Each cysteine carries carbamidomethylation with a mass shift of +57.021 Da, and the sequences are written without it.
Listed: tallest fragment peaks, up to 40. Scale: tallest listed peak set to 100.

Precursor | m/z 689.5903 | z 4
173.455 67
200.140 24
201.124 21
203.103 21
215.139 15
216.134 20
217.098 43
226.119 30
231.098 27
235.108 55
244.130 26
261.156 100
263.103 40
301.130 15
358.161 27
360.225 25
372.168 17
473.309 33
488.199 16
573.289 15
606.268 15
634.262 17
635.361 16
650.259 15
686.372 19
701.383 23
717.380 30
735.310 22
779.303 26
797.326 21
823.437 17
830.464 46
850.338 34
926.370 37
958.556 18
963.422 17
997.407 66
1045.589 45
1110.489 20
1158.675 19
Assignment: FDFSHYEALTEEQLSKIEDIVNK (0.99)
Mods: none
Explained intensity: 73%
Bond coverage: 16 of 22
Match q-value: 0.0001
Protein match: Alanine--tRNA ligase (alaS, Q8RFJ8)
Position in protein: 588-610
Organism: Fusobacterium nucleatum
Precursor neutral mass: 2754.332 Da
Residues whose order the peaks leave open: F1-D2, F3-H5, E18-D19, N22-K23
Identified fragments:
201.12 int(LS)
203.10 int(TE-CO)
215.14 int(LT)
216.13 int(SK)
231.10 int(TE)
235.11 a(2)
244.13 y(2)-NH3
261.16 y(2)
263.10 b(2)
301.13 int(HY)
358.16 int(IED)
360.23 y(3)
372.17 int(FSH)
473.31 y(4)
488.20 int(TEEQ)
606.27 b(10)++
634.26 b(5)
635.36 y(11)-NH3++
717.38 y(6)
735.31 b(12)++
797.33 b(6)
823.44 y(14)++
830.46 y(7)
926.37 b(7)
958.56 y(8)
997.41 b(8)
1045.59 y(9)
1110.49 b(9)
1158.68 y(10)

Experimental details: The biological source of the sample is Fusobacterium nucleatum subsp. nucleatum ATCC 23726. Sample conditions: strain: ATCC 23726; material: cells; genome: NZ_CP028109.1. For digestion, trypsin was used. Instrument: Orbitrap Fusion (fragmentation by HCD).